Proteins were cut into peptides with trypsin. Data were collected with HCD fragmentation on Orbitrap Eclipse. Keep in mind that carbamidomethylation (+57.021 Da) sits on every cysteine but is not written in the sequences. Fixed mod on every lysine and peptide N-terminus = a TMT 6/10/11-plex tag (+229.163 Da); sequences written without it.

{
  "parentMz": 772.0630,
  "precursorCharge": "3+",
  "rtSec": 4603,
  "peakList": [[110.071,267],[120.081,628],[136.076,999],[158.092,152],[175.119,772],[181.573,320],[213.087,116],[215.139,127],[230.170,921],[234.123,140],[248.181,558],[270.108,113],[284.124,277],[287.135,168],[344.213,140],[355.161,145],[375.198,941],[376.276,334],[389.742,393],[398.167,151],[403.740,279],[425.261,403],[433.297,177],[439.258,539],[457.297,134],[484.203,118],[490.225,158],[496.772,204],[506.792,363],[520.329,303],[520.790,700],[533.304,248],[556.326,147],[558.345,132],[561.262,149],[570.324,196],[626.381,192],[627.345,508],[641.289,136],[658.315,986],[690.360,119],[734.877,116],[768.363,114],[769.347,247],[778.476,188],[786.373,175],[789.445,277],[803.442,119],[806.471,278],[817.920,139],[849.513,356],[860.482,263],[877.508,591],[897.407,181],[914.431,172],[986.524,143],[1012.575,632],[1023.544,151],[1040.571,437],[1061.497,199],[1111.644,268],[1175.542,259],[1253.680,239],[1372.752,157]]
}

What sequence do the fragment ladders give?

A precursor at m/z 772.0630 with charge 3+ means a neutral mass of 2313.167 Da.

y ladder, starting at 19.018 for water plus a proton, read from the C-terminus:
y1 175.119: +156.101 = R
y3 375.198: +200.079 = perhaps A + E (order unknown)
y4 490.225: +115.027 = D
y5 561.262: +71.037 = A
y6 658.315: +97.053 = P
y7 786.373: +128.058 = Q
y8 914.431: +128.058 = Q
y9 1061.497: +147.066 = F
y10 1175.542: +114.045 = N
From the last y ion to the whole peptide (MH+): 1138.63 = an unassigned stretch

b series (read from the N-terminus; start 1.007, a proton):
b ion 806.471: +805.464 = an unassigned stretch
b ion 877.508: +71.037 = A
b ion 1040.571: +163.063 = Y
b ion 1253.680: +213.109 = perhaps G + R, or N + V (order unknown)

Given the precursor mass, the b ion at 1040.571 and the y ion at 1175.542 break bonds that are 99.07 apart: V

Result: [805.464 Da]AYVNFQQPAD[200.079 Da]R, incomplete where a mass is shown.

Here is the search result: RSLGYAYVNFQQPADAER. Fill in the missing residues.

The gap of 805.464 is [+229.1629]-RSLGY, calculated 805.465.
The gap of 200.079 is AE, calculated 200.080.
Total: 2313.170 Da calculated, 2313.167 Da from the precursor.

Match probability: 99%
Peak identities:
ion	m/z
imm(Y)	136.076
y6	658.315
y3	375.198
whole tag	230.170
y1	175.119
b7 2+	520.790
a7	1012.575
imm(F)	120.081
b6	877.508
b6 2+	439.258
b9 2+	627.345
b7	1040.571
a6	849.513
b5 2+	403.740
b5	806.471
b5-NH3	789.445
internal PAD	284.124
b6-NH3	860.482
y10	1175.542
y7-NH3	769.347
b9	1253.680
y9	1061.497
b8 2+	570.324
b4-NH3	626.381
a5	778.476
y8-NH3	897.407
y7	786.373
y8	914.431
y2-NH3	287.135
y4	490.225
y1-NH3	158.092
b7-NH3	1023.544
y5	561.262
internal PADA	355.161
y6-NH3	641.289
internal PADAE	484.203
y7-H2O	768.363